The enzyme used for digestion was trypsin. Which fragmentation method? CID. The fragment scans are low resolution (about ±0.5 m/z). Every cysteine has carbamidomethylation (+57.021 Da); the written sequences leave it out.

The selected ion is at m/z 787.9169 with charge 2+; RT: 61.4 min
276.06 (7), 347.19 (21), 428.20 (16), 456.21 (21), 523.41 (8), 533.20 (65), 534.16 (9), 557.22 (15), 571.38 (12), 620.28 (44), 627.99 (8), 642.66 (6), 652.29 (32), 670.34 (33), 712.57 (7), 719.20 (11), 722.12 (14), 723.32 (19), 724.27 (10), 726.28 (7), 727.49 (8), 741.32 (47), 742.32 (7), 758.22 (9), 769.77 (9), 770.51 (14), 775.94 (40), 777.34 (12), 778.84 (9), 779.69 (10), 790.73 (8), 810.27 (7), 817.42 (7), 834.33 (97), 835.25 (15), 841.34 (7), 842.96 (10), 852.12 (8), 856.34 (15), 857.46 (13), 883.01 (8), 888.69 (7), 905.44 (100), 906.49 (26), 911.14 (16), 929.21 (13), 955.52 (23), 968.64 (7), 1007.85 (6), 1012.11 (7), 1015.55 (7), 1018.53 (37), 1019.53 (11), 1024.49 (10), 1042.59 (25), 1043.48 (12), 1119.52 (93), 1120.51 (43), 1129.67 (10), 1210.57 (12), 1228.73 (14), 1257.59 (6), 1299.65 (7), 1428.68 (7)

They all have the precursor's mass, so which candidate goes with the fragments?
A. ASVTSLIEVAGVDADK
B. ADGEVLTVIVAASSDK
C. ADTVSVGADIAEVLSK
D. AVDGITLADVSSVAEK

D; AVDGITLADVSSVAEK. How many b and y ions does each candidate match? 2 for A, 2 for B, 5 for C and 20 for D.

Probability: 99%
Fragment matches:
| m/z | ion |
|---|---|
| 905.44 | y9 |
| 834.33 | y8 |
| 1119.52 | y11 |
| 533.20 | y5 |
| 741.32 | b8 |
| 620.28 | y6 |
| 1120.51 | y11 M+1 |
| 1018.53 | y10 |
| 670.34 | b7 |
| 652.29 | b7-H2O |
| 906.49 | y9 M+1 |
| 1042.59 | b11 |
| 955.52 | b10 |
| 456.21 | b5 |
| 347.19 | y3 |
| 723.32 | b8-H2O |
| 428.20 | a5 or y4-H2O |
| 856.34 | b9 |
| 557.22 | b6 |
| 835.25 | y8 M+1 |
| 1228.73 | b13 |
| 1043.48 | b11 M+1 |
| 1210.57 | b13-H2O |
| 1019.53 | y10 M+1 |
| 1024.49 | b11-H2O |
| 1129.67 | b12 |
| 724.27 | b8-H2O M+1 |
| 778.84 | prec-H2O^2 |
| 534.16 | y5 M+1 |
| 1299.65 | b14 |
| 276.06 | y2 |
| 742.32 | b8 M+1 |
| 1428.68 | b15 |
| 817.42 | y8-NH3 |